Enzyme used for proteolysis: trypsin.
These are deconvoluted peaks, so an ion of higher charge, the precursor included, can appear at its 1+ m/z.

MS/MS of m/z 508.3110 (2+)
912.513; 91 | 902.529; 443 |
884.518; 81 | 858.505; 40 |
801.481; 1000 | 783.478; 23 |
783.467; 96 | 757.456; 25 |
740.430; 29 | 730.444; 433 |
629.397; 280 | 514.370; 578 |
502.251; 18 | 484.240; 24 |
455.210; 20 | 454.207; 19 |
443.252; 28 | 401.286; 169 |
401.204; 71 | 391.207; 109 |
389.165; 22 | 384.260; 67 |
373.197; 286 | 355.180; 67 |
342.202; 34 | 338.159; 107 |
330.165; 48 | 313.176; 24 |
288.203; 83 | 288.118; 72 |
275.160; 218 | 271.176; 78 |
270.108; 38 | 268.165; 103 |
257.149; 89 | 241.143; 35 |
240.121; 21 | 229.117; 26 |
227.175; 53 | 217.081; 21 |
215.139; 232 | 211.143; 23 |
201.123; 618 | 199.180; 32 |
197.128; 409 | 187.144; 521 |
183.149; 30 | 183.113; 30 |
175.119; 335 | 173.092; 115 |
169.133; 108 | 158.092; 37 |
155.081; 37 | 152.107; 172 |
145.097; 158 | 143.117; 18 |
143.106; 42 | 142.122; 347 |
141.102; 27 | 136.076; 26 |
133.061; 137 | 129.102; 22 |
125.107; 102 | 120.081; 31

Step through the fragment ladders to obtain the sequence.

The precursor's neutral mass is 1014.607 Da, given m/z 508.3110 and charge 2+.

Series: y; read from: C-terminus; start: water plus a proton (19.018):
y1 175.119: +156.101 = R
y2 288.203: +113.084 = L/I
y3 401.286: +113.083 = L/I
y4 514.370: +113.084 = L/I
y5 629.397: +115.027 = D
y6 730.444: +101.047 = T
y7 801.481: +71.037 = A
y8 902.529: +101.048 = T
Delta (MH+ - last y): 113.09 = L/I

Stepping through the b ions from the N-terminus, beginning from a proton (1.007):
b2 215.139: +214.132 = a gap that could be L/I + T
b? 502.251: +287.112 = a gap that could be T + W

Record: peptide LTATDILLR, matched; mass 1014.607 Da, calculated. These steps cannot tell L from I.

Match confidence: firm, 99%
Annotation:
y1 175.12
y2 288.20
y3 401.29
y4 514.37
y5 629.40
y6 730.44
y7 801.48
y8 902.53
b2 215.14
b5 502.25
y1-NH3 158.09
y2-NH3 271.18
y3-NH3 384.26
y7-H2O 783.47
y8-H2O 884.52
y8-NH3²⁺ 443.25
b2-H2O 197.13
b3-H2O 268.17
b5-H2O 484.24
a2 187.14
internal-TA-CO 145.10
internal-TA-H2O 155.08
internal-TA 173.09
internal-IL-CO 199.18
internal-DI-CO 201.12
internal-TD 217.08
internal-IL 227.18
internal-DI 229.12
internal-ATD-H2O 270.11
internal-ATD 288.12
internal-TDI 330.17
internal-DIL 342.20
internal-TATD 389.17
internal-ATDI 401.20